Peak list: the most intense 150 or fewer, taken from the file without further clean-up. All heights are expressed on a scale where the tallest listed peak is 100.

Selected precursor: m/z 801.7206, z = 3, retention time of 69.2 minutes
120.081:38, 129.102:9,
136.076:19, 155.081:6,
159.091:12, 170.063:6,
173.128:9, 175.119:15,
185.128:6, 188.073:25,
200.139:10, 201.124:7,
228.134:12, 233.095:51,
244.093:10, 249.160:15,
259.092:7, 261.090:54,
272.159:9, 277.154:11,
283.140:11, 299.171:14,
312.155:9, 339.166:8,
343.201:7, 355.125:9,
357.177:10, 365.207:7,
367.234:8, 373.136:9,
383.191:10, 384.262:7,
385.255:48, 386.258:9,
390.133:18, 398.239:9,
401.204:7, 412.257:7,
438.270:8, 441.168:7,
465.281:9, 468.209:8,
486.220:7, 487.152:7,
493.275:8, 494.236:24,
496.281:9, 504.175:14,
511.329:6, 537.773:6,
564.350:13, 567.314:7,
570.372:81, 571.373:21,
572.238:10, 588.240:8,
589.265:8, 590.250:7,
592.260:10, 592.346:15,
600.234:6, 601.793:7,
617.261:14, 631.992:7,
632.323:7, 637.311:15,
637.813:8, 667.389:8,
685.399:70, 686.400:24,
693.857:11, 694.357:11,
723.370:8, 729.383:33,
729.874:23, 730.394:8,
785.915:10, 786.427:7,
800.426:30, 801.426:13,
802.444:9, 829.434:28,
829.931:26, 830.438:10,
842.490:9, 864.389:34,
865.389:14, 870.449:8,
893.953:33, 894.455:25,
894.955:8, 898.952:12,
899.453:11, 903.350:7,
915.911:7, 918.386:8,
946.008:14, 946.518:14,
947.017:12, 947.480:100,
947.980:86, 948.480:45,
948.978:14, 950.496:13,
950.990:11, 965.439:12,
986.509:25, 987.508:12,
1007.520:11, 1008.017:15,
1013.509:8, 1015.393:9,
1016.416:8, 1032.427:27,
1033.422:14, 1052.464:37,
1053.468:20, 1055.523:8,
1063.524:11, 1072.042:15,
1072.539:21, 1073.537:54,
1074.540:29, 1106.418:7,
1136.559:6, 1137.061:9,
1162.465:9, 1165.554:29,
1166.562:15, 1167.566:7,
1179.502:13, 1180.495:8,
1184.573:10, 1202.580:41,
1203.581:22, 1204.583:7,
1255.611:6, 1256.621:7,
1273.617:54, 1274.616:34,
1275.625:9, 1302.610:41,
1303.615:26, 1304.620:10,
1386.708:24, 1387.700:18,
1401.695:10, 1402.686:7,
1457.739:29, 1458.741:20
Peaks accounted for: 570.372 is y5, 685.399 is y6, 1273.617 is y11, 1073.537 is y9, 261.090 is b2, 233.095 is a2, 385.255 is y3, 1202.580 is y10, 1274.616 is y11+i, 893.953 is y16(2+), 1457.739 is y13, 1074.540 is y9+i, 829.434 is y15(2+), 829.931 is y15(2+)+i, 894.455 is y16(2+)+i, 986.509 is y8, 1386.708 is y12, 686.400 is y6+i, 1203.581 is y10+i, 1072.539 is y19(2+)+i, 571.373 is y5+i, 1458.741 is y13+i, 1387.700 is y12+i, 390.133 is b3, 175.119 is y1, 1008.017 is y18(2+)+i, 637.311 is y11(2+), 1072.042 is y19(2+), 617.261 is b5, 504.175 is b4, 950.496 is y17(2+), 159.091 is W immonium, 228.134 is int(NL), 987.508 is y8+i, 1007.520 is y18(2+), 694.357 is y12(2+)+i, 693.857 is y12(2+), 950.990 is y17(2+)+i, 1063.524 is y19-NH3(2+), 830.438 is y15(2+)+2i, 785.915 is y14(2+), 244.093 is int(EN), 200.139 is int(NL-CO), 357.177 is int(ENL), 272.159 is int(SIA), 1137.061 is y20(2+)+i, 386.258 is y3+i, 355.125 is int(EEN-H2O), 1275.625 is y11+2i, 373.136 is int(EEN), 173.128 is int(SI-CO), 894.955 is y16(2+)+2i, 589.265 is a5, 637.813 is y11(2+)+i, 339.166 is int(ENL-H2O), 1055.523 is y9-H2O, 487.152 is b4-NH3, 401.204 is int(ESIA), 259.092 is int(EE), 601.793 is y10(2+), 486.220 is int(EENL), 201.124 is int(SI), 1256.621 is y11-H2O+i, 343.201 is y6(2+), 1204.583 is y10+2i, 1136.559 is y20(2+), 1255.611 is y11-H2O, 185.128 is int(IA), 600.234 is b5-NH3
Best match: MEENLESIALAESWDN[+0.9840]GKPIR (prob. 99%)
Mods: deamidation on N16
Formula: C103H163N27O37S
Theoretical neutral mass: 2402.1424 Da
Error: -1.0 ppm
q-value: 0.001
Precursor neutral mass: 2402.140 Da

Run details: The protease here was trypsin. Fragmentation by HCD; spectra measured on Q Exactive.